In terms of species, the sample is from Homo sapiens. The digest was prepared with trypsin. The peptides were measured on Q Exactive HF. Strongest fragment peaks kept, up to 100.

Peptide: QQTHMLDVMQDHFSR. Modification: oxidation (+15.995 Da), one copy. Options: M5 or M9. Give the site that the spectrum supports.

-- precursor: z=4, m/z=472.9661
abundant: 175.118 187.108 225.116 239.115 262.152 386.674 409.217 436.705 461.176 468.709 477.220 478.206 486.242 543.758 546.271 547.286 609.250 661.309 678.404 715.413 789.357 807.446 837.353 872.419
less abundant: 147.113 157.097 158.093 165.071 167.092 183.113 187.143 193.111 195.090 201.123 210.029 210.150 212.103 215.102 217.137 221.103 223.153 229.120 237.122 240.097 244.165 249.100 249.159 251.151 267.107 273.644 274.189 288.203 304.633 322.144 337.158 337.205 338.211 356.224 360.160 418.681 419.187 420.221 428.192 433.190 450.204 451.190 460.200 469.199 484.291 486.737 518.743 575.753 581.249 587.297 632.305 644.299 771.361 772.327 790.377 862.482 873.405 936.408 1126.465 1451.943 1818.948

M9 bears the modification, and the peptide is QQTHMLDVM[Oxidation]QDHFSR. Localization to M9 is in line with y9++ at 575.753, y10++ at 632.305 and y7 at 936.408; localization to M5 is not.

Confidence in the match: confident
What each peak is:
158.093: y1-NH3
175.118: y1
187.108: DV-CO internal
201.123: LD-CO internal
215.102: DV internal
221.103: y5+++
229.120: LD internal
239.115: b2-H2O
240.097: b2-NH3
262.152: y2
273.644: y4++
304.633: b5-H2O++
360.160: MLD internal
386.674: y6-NH3++
409.217: y3
419.187: b7-NH3++
436.705: y7-CH4SO++
468.709: y7++
477.220: b8++
478.206: b4-NH3
546.271: y4
575.753: y9++
609.250: b5-NH3
632.305: y10++
661.309: y5
771.361: y6-H2O
772.327: y6-NH3
789.357: y6
837.353: b7-NH3
936.408: y7